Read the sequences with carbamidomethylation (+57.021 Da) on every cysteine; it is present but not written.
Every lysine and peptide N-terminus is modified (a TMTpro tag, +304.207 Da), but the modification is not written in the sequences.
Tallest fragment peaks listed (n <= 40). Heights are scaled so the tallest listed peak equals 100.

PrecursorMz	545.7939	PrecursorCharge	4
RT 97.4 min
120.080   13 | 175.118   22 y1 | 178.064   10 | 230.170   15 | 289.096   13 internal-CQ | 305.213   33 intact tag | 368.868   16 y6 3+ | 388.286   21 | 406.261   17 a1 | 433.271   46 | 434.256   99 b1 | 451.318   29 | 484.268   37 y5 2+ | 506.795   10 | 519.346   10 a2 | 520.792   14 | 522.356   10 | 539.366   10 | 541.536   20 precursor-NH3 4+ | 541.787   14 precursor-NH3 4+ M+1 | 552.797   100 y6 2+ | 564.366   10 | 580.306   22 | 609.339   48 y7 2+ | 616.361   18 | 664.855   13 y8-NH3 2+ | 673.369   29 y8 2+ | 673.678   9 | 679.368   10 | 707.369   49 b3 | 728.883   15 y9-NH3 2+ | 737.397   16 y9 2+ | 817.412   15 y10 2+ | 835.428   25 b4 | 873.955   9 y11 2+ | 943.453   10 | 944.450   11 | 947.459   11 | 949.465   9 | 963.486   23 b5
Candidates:
- ELCQQIHAECKR [almost certain]
Mods: only the fixed ones
Chemical formula: C79[13C]14H156N24[15N]4O27S2
Source protein: ATP-dependent RNA helicase DDX42 (DDX42, Q86XP3)
Location: 337-348
Species: Homo sapiens
Precursor neutral mass: 2179.146 Da
Stretches of unproven order: A8-K11

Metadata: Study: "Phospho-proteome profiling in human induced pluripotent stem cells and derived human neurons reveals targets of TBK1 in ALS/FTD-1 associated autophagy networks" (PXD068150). Derived from Homo sapiens. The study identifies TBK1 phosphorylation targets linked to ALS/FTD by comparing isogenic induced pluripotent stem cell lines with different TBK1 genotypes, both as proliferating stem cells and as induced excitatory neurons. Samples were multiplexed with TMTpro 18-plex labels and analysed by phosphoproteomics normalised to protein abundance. The sample: method: TMTpro 18-plex, Orbitrap HCD MS2. The peptides result from digestion with trypsin. Fragmented using HCD.